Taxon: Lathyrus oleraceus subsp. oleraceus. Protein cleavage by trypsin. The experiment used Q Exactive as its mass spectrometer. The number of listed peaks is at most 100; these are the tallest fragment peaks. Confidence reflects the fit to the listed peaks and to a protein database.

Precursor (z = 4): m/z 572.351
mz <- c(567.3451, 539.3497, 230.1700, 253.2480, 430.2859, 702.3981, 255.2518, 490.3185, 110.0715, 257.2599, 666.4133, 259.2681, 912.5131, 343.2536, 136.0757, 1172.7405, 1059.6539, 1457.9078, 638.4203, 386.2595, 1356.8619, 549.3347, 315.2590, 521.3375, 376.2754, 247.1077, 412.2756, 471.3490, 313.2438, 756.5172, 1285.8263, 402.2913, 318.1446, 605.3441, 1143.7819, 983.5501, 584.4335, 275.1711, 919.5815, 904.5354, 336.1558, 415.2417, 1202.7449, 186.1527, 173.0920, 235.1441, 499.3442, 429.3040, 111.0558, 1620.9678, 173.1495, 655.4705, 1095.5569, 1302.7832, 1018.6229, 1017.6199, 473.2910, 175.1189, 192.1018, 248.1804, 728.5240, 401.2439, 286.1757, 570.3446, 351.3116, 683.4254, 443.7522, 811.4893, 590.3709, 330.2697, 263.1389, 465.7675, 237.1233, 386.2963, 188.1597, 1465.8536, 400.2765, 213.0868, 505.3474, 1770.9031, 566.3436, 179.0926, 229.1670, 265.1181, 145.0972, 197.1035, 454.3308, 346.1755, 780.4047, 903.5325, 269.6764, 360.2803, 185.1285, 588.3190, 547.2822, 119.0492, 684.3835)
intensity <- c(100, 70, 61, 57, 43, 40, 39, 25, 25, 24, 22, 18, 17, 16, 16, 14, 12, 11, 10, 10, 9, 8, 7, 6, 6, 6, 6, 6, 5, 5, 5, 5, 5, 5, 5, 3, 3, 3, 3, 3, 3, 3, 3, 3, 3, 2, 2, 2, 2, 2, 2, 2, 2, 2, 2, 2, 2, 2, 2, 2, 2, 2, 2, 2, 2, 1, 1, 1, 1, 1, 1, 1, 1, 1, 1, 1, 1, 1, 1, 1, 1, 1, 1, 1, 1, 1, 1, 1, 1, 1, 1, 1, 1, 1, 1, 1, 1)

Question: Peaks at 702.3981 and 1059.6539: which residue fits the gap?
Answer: The residue matching the gap of 357.2558 is lysine (K) with a TMT 6/10/11-plex tag, residue mass 357.2579.

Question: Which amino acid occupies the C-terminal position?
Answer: Lysine, i.e. K.

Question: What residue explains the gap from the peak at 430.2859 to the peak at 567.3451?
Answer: Observed difference: 137.0592. Matching residue: histidine (H). Residue mass: 137.0589.

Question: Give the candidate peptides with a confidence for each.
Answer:
1. [TMT6plex]-LSHVYTAILK[TMT6plex]PDNK[TMT6plex] | very strong

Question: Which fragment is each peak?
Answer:
ion	m/z
immonium H	110.0715
immonium Y	136.0757
TA-CO internal	145.0972
TA internal	173.0920
AI internal	185.1285
PD internal	213.0868
tag ion	230.1700
VY-CO internal	235.1441
YT-CO internal	237.1233
YT-H2O internal	247.1077
VY internal	263.1389
YT internal	265.1181
b3-H2O²⁺	275.1711
TAI internal	286.1757
a1	315.2590
YTA-H2O internal	318.1446
YTA internal	336.1558
b1	343.2536
y1	376.2754
a2	402.2913
b2-H2O	412.2756
b5²⁺	415.2417
b2	430.2859
b6²⁺	465.7675
LK[TMT6plex] internal	471.3490
y2-NH3	473.2910
y2	490.3185
a3	539.3497
b3-H2O	549.3347
b3	567.3451
K[TMT6plex]PD internal	570.3446
ILK[TMT6plex] internal	584.4335
y3-NH3	588.3190
y3	605.3441
a4	638.4203
AILK[TMT6plex] internal	655.4705
b4	666.4133
LK[TMT6plex]PD internal	683.4254
y4-H2O	684.3835
y4	702.3981
b6-H2O	912.5131
b7-H2O	983.5501
y5	1059.6539
y6	1172.7405
y7	1285.8263
y8	1356.8619
y9	1457.9078
y10	1620.9678